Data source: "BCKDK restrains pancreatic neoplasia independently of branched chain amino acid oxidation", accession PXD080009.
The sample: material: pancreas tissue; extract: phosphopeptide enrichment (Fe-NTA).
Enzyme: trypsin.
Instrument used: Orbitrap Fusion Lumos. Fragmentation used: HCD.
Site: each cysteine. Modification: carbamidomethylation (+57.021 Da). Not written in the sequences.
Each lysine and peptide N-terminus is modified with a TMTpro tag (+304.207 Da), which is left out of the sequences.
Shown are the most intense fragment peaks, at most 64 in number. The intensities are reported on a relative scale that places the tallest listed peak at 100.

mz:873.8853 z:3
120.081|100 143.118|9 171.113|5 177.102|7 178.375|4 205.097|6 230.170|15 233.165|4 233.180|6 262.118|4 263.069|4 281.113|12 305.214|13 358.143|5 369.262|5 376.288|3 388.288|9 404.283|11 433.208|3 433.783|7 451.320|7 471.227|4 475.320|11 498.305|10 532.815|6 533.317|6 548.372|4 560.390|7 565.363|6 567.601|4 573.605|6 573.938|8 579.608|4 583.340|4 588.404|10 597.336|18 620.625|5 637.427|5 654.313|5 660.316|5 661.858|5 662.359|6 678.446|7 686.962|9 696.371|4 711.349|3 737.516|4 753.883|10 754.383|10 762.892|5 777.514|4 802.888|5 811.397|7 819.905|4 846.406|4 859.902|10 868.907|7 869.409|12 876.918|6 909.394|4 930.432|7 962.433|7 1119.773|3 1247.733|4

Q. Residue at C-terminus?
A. K = lysine.

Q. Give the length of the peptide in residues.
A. Residues: 16.

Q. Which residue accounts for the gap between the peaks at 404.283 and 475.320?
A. A gap of 71.037 fits alanine (A), residue mass 71.037.

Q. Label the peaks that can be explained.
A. y1+ +K = 451.320; y2+ +N = 565.363; y3+ +L = 678.446; y4+ +V = 777.514; y8+ = 1247.733; b1+ +V = 404.283; b2+ +A = 475.320; b3+ +I = 588.404; b5+ +VK = 1119.773; b5++ = 560.390; b7++ +PG = 637.427; b8++ +V = 686.962; a1+ = 376.288; tag ion = 305.214

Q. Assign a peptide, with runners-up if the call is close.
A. VAIVKPGVPMEIVLNK (confident, 99%)